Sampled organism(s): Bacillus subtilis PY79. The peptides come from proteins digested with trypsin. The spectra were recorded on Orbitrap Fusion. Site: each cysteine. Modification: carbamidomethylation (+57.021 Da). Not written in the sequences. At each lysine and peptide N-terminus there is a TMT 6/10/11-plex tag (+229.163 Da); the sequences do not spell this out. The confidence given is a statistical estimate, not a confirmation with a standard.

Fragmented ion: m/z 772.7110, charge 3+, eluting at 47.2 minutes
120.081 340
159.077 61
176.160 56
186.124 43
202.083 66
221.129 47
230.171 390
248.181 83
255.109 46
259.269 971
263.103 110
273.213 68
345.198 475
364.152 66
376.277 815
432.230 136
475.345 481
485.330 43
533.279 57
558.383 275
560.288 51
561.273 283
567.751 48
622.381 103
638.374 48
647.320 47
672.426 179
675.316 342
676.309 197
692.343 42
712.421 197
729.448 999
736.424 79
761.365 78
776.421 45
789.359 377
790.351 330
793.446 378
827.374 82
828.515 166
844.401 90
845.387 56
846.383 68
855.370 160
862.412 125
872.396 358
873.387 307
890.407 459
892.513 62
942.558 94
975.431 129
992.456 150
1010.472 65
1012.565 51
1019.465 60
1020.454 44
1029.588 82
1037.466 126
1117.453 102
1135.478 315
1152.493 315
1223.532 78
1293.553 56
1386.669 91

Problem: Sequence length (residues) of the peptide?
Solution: Peptide length = 17 residues.

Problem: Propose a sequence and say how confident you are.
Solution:
1) N[Deamidated]SENNTFDASNVGNM[Oxidation]VK, 99%

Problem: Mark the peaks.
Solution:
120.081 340 F immonium
159.077 61 int(AS)
176.160 56 unassigned
186.124 43 unassigned
202.083 66 int(SN)
221.129 47 unassigned
230.171 390 cleaved tag
248.181 83 unassigned
255.109 46 unassigned
259.269 971 unassigned
263.103 110 int(FD)
273.213 68 unassigned
345.198 475 b1+
364.152 66 int(TFD)
376.277 815 y1+
432.230 136 b2+
475.345 481 y2+
485.330 43 unassigned
533.279 57 a3+
558.383 275 y3-CH4SO+
560.288 51 unassigned
561.273 283 b3+
567.751 48 unassigned
622.381 103 y3+
638.374 48 unassigned
647.320 47 a4+
672.426 179 y4-CH4SO+
675.316 342 b4+
676.309 197 unassigned
692.343 42 unassigned
712.421 197 unassigned
729.448 999 y5-CH4SO+
736.424 79 y4+
761.365 78 a5+
776.421 45 y5-NH3+
789.359 377 b5+
790.351 330 unassigned
793.446 378 y5+
827.374 82 unassigned
828.515 166 y6-CH4SO+
844.401 90 unassigned
845.387 56 unassigned
846.383 68 unassigned
855.370 160 unassigned
862.412 125 a6+
872.396 358 b6-H2O+
873.387 307 b6-NH3+
890.407 459 b6+
892.513 62 y6+
942.558 94 y7-CH4SO+
975.431 129 unassigned
992.456 150 unassigned
1010.472 65 unassigned
1012.565 51 unassigned
1019.465 60 b7-H2O+
1020.454 44 b7-NH3+
1029.588 82 y8-CH4SO+
1037.466 126 b7+
1117.453 102 unassigned
1135.478 315 b8-NH3+
1152.493 315 b8+
1223.532 78 b9+
1293.553 56 b10-NH3+
1386.669 91 unassigned

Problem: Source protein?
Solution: Uncharacterized protein YhcM (yhcM, P54597), residues 45 to 61.